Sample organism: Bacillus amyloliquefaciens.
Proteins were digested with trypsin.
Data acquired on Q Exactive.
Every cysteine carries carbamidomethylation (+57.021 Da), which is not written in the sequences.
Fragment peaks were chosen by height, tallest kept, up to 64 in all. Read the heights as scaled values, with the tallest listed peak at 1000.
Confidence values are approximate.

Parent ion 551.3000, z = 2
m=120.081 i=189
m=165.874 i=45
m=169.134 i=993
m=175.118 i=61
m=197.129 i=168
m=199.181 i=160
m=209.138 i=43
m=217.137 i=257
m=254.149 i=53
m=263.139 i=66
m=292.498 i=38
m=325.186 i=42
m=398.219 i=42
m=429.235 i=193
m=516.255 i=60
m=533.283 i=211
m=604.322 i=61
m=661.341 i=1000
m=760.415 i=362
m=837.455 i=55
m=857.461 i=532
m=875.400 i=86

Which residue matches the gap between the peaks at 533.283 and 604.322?
The gap is 71.039, which matches alanine (A), residue mass 71.037.

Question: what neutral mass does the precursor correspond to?
1100.585 Da, the result of (m/z minus 1.00728) times 2.

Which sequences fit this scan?
* IMPVGAPNFR [very strong]

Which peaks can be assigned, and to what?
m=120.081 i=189 imm. F
m=165.874 i=45 ?
m=169.134 i=993 int. PV-CO
m=175.118 i=61 y1
m=197.129 i=168 int. PV
m=199.181 i=160 ?
m=209.138 i=43 ?
m=217.137 i=257 a2
m=254.149 i=53 int. PVG
m=263.139 i=66 ?
m=292.498 i=38 ?
m=325.186 i=42 int. PVGA
m=398.219 i=42 ?
m=429.235 i=193 y8(2+)
m=516.255 i=60 y4-NH3
m=533.283 i=211 y4
m=604.322 i=61 y5
m=661.341 i=1000 y6
m=760.415 i=362 y7
m=837.455 i=55 ?
m=857.461 i=532 y8
m=875.400 i=86 ?

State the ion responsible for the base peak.
That's y6 at m/z 661.341, in other words the last 6 residues (GAPNFR), charge 1+.